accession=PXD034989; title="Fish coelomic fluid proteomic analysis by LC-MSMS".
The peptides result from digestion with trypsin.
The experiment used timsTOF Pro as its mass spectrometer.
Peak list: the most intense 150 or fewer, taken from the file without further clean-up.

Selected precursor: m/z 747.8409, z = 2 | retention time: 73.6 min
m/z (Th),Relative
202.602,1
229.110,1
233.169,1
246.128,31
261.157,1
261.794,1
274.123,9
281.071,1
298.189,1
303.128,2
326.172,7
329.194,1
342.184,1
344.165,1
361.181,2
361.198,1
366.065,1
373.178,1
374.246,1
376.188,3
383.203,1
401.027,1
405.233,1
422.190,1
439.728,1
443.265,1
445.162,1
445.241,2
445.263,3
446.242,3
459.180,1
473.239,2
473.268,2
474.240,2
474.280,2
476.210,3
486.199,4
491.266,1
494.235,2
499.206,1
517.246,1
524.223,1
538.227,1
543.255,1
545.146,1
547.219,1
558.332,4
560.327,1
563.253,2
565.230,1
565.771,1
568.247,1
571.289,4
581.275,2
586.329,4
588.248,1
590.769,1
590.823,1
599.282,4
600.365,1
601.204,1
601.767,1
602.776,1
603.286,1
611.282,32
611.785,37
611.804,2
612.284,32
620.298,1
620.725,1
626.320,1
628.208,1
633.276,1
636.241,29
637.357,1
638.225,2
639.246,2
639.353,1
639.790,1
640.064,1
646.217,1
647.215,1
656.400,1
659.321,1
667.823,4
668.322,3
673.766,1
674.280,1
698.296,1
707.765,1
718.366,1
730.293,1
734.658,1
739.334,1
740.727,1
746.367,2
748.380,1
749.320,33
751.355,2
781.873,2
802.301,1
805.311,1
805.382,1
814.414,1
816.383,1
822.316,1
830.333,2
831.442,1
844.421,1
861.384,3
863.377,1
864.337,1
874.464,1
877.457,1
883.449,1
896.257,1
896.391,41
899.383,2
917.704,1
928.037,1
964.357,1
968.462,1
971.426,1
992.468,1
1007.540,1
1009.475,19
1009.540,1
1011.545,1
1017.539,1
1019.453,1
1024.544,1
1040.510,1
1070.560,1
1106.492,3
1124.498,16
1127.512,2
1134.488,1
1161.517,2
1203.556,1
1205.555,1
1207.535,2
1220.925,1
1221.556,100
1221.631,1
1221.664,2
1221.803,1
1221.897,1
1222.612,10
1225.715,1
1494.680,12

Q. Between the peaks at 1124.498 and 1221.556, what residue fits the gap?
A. The residue mass of proline (P) is 97.053, which matches the gap of 97.058.

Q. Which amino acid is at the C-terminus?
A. Arginine, i.e. R.

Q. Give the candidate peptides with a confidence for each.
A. C[Carbamidomethyl]LPDIFLC[Carbamidomethyl]DGER
Chance of being right: 99%
Close rivals: none

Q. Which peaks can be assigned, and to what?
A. 246.128 a_2; 274.123 b_2; 326.172 int(LPD); 361.181 y_3; 374.246 int(IFL); 376.188 int(DIF); 459.180 y_4-NH3; 473.239 int(PDIF); 476.210 y_4; 486.199 b_4; 571.289 a_5; 581.275 b_5-H2O; 599.282 b_5; 602.776 y_10-NH3^2; 611.282 y_10^2; 611.785 y_10^2+i; 612.284 y_10^2+2i; 636.241 y_5; 667.823 y_11^2; 668.322 y_11^2+i; 739.334 precursor-NH3^2; 896.391 y_7; 1009.475 y_8; 1019.453 b_8; 1106.492 y_9-H2O; 1124.498 y_9; 1134.488 b_9; 1203.556 y_10-H2O; 1221.556 y_10

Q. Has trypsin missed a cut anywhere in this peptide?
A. None present.